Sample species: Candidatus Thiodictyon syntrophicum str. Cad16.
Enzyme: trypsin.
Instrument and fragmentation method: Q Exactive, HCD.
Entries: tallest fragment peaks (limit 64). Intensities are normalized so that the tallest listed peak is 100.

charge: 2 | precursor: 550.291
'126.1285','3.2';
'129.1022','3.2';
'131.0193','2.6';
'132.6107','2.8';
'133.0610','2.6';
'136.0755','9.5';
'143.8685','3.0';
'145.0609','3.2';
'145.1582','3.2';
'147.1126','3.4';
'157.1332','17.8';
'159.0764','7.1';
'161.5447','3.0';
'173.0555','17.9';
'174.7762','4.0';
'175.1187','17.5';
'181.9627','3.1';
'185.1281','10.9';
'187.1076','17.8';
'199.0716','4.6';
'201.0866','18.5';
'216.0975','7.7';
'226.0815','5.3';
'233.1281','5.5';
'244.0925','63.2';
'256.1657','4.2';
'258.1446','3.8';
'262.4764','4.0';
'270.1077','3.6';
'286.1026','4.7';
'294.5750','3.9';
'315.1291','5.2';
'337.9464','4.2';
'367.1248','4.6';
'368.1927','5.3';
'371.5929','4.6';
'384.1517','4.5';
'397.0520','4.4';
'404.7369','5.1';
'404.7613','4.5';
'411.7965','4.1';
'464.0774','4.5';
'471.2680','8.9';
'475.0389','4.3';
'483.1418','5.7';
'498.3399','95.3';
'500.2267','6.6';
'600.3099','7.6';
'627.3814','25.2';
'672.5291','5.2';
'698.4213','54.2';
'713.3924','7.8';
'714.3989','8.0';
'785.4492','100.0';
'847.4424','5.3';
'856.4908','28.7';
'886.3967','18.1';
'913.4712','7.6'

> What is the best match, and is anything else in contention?
GDAASAEPLLR, very high

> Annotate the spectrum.
175.1187 -> y1 | 498.3399 -> y4 | 627.3814 -> y5 | 698.4213 -> y6 | 785.4492 -> y7 | 856.4908 -> y8 | 173.0555 -> b2 | 244.0925 -> b3 | 315.1291 -> b4 | 226.0815 -> b3-H2O | 384.1517 -> b5-H2O | 145.0609 -> a2 | 216.0975 -> a3 | 159.0764 -> int AS | 201.0866 -> int AE

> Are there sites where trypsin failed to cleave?
Missed sites: 0.

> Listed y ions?
y1, y4, y5, y6, y7 and y8.